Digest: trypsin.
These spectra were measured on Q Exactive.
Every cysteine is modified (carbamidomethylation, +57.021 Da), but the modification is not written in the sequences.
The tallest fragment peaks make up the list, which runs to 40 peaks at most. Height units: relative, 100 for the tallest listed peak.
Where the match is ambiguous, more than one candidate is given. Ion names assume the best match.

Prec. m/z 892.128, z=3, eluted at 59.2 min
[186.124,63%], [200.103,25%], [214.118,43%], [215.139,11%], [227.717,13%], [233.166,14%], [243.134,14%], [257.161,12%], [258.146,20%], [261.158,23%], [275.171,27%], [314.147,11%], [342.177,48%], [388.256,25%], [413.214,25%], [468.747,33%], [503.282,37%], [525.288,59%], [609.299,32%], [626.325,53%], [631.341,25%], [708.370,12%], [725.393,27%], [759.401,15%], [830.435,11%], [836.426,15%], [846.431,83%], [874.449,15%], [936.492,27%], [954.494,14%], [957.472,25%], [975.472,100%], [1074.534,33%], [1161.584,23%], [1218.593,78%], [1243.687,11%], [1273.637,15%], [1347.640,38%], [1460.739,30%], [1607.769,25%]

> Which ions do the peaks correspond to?
y2 = 275.171, y3 = 388.256, y4 = 503.282, y5 = 631.341, y6 = 759.401, y7 = 846.431, y8 = 975.472, y9 = 1074.534, y10 = 1161.584, y11 = 1218.593, y12 = 1347.640, b2 = 214.118, b3 = 342.177, b4 = 413.214, b6 = 626.325, b7 = 725.393, b10 = 954.494, y2-H2O = 257.161, y2-NH3 = 258.146, y8-H2O = 957.472, b6-NH3 = 609.299, b7-NH3 = 708.370, b9-NH3 = 836.426, b10-H2O = 936.492, a2 = 186.124, int QA = 200.103, int TI = 215.139, int IF-CO = 233.166, int LE = 243.134, int IF = 261.158, int QAN = 314.147

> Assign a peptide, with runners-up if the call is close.
1. NVQANVVGATIFLEGSVESQQDLQK (high, 99%)

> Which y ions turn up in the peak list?
y2, y3, y4, y5, y6, y7, y8, y9, y10, y11 and y12.

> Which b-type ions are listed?
b2, b3, b4, b6, b7 and b10.